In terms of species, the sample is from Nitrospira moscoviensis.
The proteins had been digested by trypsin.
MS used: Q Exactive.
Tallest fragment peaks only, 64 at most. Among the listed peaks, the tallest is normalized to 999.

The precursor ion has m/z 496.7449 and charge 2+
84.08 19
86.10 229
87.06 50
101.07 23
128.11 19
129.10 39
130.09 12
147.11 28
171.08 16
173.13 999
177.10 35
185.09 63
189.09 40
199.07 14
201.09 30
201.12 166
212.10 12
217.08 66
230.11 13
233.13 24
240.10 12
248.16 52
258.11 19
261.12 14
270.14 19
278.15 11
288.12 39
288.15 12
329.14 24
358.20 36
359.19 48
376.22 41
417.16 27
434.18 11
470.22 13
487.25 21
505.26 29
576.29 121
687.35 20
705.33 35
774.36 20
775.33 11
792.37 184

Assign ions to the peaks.
ion	m/z
immonium K-NH3	84.08
immonium L/I	86.10
immonium Q	101.07
y1-H2O+	129.10
y1-NH3+	130.09
y1+	147.11
a2+	173.13
int(SE-CO)	189.09
int(SE-H2O)	199.07
int(EA)	201.09
b2+	201.12
int(QT-H2O)	212.10
int(SE)	217.08
int(QT)	230.11
int(EQ-H2O)	240.10
y2+	248.16
int(EQ)	258.11
b3-H2O+	270.14
int(SEA)	288.12
b3+	288.15
int(AEQ)	329.14
y3-H2O+	358.20
y3-NH3+	359.19
y3+	376.22
int(SEAE)	417.16
b5-H2O+	470.22
y4-H2O+	487.25
y4+	505.26
y5+	576.29
y6+	705.33
y7-H2O+	774.36
y7-NH3+	775.33
y7+	792.37

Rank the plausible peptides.
SLSEAEQTK [confident]

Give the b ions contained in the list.
b2 and b3.

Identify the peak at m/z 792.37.
Peak m/z 792.37 -> y7+: the last 7 residues (SEAEQTK), charge 1+.

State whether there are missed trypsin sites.
Count: 0.

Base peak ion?
For m/z 173.13, the assignment is a2+: the first 2 residues (SL), charge 1+, minus CO.